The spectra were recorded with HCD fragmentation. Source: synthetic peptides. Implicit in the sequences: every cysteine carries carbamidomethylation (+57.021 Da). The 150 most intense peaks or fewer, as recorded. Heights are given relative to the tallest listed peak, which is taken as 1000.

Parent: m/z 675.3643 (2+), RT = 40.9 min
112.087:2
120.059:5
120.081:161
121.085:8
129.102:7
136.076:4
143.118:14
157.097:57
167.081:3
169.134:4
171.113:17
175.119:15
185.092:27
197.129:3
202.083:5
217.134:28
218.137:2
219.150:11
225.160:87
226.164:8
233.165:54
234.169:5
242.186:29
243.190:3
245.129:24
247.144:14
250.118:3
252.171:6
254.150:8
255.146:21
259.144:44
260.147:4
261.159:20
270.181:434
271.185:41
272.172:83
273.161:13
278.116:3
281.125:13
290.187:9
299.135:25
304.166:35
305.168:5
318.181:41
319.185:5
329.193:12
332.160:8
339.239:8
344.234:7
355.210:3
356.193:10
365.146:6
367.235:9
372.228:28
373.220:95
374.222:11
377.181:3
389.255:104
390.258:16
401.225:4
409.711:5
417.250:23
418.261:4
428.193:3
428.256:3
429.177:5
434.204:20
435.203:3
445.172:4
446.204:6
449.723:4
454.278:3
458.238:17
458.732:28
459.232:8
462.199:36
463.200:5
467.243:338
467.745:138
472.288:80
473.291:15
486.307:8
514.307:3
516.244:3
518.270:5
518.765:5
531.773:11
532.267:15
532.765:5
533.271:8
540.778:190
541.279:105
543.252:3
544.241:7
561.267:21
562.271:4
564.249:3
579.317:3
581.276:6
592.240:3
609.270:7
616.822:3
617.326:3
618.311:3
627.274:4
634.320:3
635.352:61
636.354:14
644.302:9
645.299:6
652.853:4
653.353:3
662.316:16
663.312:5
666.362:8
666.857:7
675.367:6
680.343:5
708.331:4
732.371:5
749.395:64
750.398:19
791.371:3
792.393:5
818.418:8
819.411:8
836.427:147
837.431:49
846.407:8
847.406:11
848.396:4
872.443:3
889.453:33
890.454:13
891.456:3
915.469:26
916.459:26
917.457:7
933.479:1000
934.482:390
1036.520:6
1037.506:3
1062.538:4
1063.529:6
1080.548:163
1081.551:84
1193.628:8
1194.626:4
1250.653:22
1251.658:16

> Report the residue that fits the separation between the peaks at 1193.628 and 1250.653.
A residue mass of 57.021, that of glycine (G), matches the observed gap of 57.025.

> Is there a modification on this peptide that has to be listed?
The answer is no.

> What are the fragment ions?
y1 at 175.119; y2 at 272.172; y3 at 373.220; y4 at 472.288; y5 at 635.352; y6 at 749.395; y7 at 836.427; y8 at 933.479; y8²⁺ at 467.243; y9 at 1080.548; y9²⁺ at 540.778; y10 at 1193.628; y11 at 1250.653; b2 at 157.097; b3 at 270.181; b4 at 417.250; b5 at 514.307; y2-NH3 at 255.146; y3-H2O at 355.210; y3-NH3 at 356.193; y4-H2O at 454.278; y6-NH3 at 732.371; y7-H2O at 818.418; y7-H2O²⁺ at 409.711; y8-H2O at 915.469; y8-NH3 at 916.459; y8-H2O²⁺ at 458.238; y8-NH3²⁺ at 458.732; y9-H2O at 1062.538; y9-NH3 at 1063.529; y9-H2O²⁺ at 531.773; y9-NH3²⁺ at 532.267; y11-H2O²⁺ at 616.822; b3-H2O at 252.171; a2 at 129.102; a3 at 242.186; a4 at 389.255; a5 at 486.307; parent-H2O²⁺ at 666.362; parent²⁺ at 675.367; internal GI-CO at 143.118; internal PS-H2O at 167.081; internal GI at 171.113; internal PS at 185.092; internal SN at 202.083; internal FP-CO at 217.134; internal IF-CO at 233.165; internal FP at 245.129; internal NY-CO at 250.118; internal IF at 261.159; internal NY at 278.116; internal PSN-H2O at 281.125; internal PSN at 299.135; internal GIF at 318.181; internal FPS at 332.160; internal SNY at 365.146; internal NYV at 377.181; internal FPSN at 446.204; internal PSNY at 462.199; internal PSNYV at 561.267; internal PSNYVT at 662.316; immonium R-NH3 at 112.087; immonium F at 120.081; immonium Y at 136.076; immonium F isotope at 121.085; internal FP-CO isotope at 218.137; internal IF-CO isotope at 234.169; a3 isotope at 243.190; b3 isotope at 271.185; internal GIF isotope at 319.185; y3 isotope at 374.222; a4 isotope at 390.258; y8-NH3²⁺ isotope at 459.232; internal PSNY isotope at 463.200; y8²⁺ isotope at 467.745; y4 isotope at 473.291; y9-NH3²⁺ isotope at 532.765; y9²⁺ isotope at 541.279; internal PSNYV isotope at 562.271; y11-H2O²⁺ isotope at 617.326; y5 isotope at 636.354; y6 isotope at 750.398; y7 isotope at 837.431; y8-NH3 isotope at 917.457; y8 isotope at 934.482; y9 isotope at 1081.551; y10 isotope at 1194.626; y11 isotope at 1251.658

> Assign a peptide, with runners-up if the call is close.
1. VGIFPSNYVTPR (confidence 99%)

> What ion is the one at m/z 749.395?
m/z 749.395, ion y6, the last 6 residues (NYVTPR), charge 1+.

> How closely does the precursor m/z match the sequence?
Computed m/z 675.3642, giving +0.1 ppm error.

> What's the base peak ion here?
The peak at m/z 933.479 is assigned to y8, which represents the last 8 residues (PSNYVTPR), charge 1+.